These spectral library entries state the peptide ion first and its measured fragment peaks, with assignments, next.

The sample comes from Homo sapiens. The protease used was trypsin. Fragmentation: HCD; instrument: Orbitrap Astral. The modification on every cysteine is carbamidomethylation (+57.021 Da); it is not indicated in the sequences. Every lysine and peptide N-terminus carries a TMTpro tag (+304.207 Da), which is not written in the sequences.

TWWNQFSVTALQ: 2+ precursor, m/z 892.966
(120.081 34) (imm(F))
(136.075 14)
(147.076 59) (y1)
(159.091 27) (imm(W))
(159.112 16)
(173.091 17) (int TA)
(187.088 13)
(230.170 20)
(260.161 68) (y2)
(270.144 28)
(284.159 14)
(301.186 18)
(305.216 16) (tag ion)
(358.256 16)
(367.199 15)
(375.719 31)
(389.720 12)
(406.262 38) (b1)
(418.296 26)
(438.747 16)
(446.733 28)
(493.215 14)
(510.764 50)
(563.288 20)
(584.295 15)
(588.280 16)
(591.847 12)
(592.339 100) (b2)
(618.811 14)
(750.439 14)
(763.398 14)
(778.418 70) (b3)
(813.119 26)
(825.151 15)
(909.488 18)
(1020.522 76) (b5)
(1167.595 21) (b6)
(1179.601 14)
(1254.628 22) (b7)
(1638.934 12)
Confidence: 0.99

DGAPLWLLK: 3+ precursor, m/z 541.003
(159.091 100) (imm(W))
(183.148 6)
(187.085 6)
(230.170 5)
(300.170 7) (int LW)
(323.181 8)
(451.319 39) (y1)
(477.268 5) (b2)
(481.273 5)
(548.299 57) (b3)
(564.401 41) (y2)
(585.845 6)
(634.694 6)
(677.485 20) (y3)
(713.361 8)
(725.737 6)
(727.732 13)
(730.443 18) (a5)
(735.235 6)
(741.018 8)
(758.435 57) (b5)
(768.921 7)
(768.995 8)
(789.629 11)
(797.462 5)
(835.760 10)
(866.415 5)
(889.114 6)
(889.730 6)
(891.205 10)
(907.478 8)
(907.678 7)
(921.421 10)
(933.424 9)
(940.075 7)
(951.489 12)
(960.553 8)
(982.372 6)
(1042.511 6)
(1113.568 5)
Confidence: 0.99

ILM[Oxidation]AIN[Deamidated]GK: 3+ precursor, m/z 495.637
(120.080 5)
(136.075 9)
(157.133 6)
(226.163 6) (y1^2+)
(230.171 5)
(286.164 5)
(303.181 5)
(305.216 12) (tag ion)
(335.193 6)
(339.711 20)
(360.222 7) (y4-NH3^2+)
(375.231 5)
(388.293 5)
(418.296 32) (b1)
(442.285 6)
(446.250 6)
(451.327 11) (y1)
(489.631 8) (p-H2O^3+)
(503.391 6) (a2)
(507.287 7)
(508.344 14) (y2)
(531.381 62) (b2)
(536.316 9)
(552.670 11)
(583.335 5)
(614.422 8) (b3-CH4SO)
(622.362 6)
(623.368 100) (y3)
(627.102 13)
(629.399 6)
(652.296 11)
(678.415 48) (b3)
(685.460 20) (b4-CH4SO)
(741.923 6)
(749.460 22) (b4)
(804.927 5)
(807.499 5) (y5)
(869.968 5)
(928.954 7)
(1012.055 15)
Confidence: 0.99